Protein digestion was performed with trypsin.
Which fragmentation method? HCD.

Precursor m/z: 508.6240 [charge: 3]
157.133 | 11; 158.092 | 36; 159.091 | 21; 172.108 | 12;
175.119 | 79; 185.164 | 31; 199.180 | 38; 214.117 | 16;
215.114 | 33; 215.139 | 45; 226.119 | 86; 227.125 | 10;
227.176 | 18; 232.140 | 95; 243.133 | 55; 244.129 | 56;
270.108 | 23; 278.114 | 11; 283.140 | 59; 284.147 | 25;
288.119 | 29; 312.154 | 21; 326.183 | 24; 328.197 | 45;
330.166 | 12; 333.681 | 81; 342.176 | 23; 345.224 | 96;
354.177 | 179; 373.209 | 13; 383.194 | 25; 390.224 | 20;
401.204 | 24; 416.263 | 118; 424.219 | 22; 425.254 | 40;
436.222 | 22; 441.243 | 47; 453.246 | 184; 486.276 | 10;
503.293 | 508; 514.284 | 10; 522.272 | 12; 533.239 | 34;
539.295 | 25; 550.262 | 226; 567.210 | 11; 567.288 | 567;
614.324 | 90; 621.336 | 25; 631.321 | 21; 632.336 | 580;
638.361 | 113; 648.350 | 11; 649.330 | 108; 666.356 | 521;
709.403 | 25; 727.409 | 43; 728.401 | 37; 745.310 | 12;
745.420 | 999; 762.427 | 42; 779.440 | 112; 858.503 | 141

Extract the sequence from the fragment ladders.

Precursor m/z 508.6240, charge 3+, neutral mass 1522.850 Da.

The y ions, taken from the C-terminus, build up from water plus a proton (19.018):
y1 175.119: +156.101 = R
y2 232.140: +57.021 = G
y3 345.224: +113.084 = L/I
y4 416.263: +71.039 = A
y5 503.293: +87.030 = S
y6 632.336: +129.043 = E
y7 745.420: +113.084 = L/I
y8 858.503: +113.083 = L/I
Mass difference, last y ion to MH+: 665.35 = an unassigned stretch

The b ladder begins at 1.007 (a proton) and is read from the N-terminus:
b2 226.119: +225.112 = perhaps P + Q (order unknown)
b3 283.140: +57.021 = G
b4 354.177: +71.037 = A
b5 453.246: +99.069 = V
b6 567.288: +114.042 = N
b7 666.356: +99.068 = V
b8 779.440: +113.084 = L/I

These singly charged ions give only part of the sequence: [gap 225.112]GAVNVLLESALGR. L stands for leucine or isoleucine, which have the same mass.

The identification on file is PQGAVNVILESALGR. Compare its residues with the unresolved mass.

PQ accounts for the 225.112 gap (calc. 225.111).
Calculated mass 1522.847 Da; observed 1522.850 Da.

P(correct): 0.99
Fragment matches:
  158.092 y1-NH3+
  175.119 y1+
  199.180 int(IL-CO)
  214.117 int(VN)
  215.114 y2-NH3+
  215.139 int(LE-CO)
  226.119 b2+
  227.176 int(IL)
  232.140 y2+
  243.133 int(LE)
  270.108 int(ESA-H2O)
  283.140 b3+
  288.119 int(ESA)
  312.154 int(LES-H2O)
  326.183 a4+
  328.197 y3-NH3+
  330.166 int(LES)
  342.176 int(GAVN)
  345.224 y3+
  354.177 b4+
  401.204 int(LESA)
  416.263 y4+
  436.222 b5-NH3+
  453.246 b5+
  503.293 y5+
  539.295 a6+
  550.262 b6-NH3+
  567.288 b6+
  614.324 y6-H2O+
  632.336 y6+
  638.361 a7+
  648.350 b7-H2O+
  649.330 b7-NH3+
  666.356 b7+
  727.409 y7-H2O+
  745.420 y7+
  762.427 prec++
  779.440 b8+
  858.503 y8+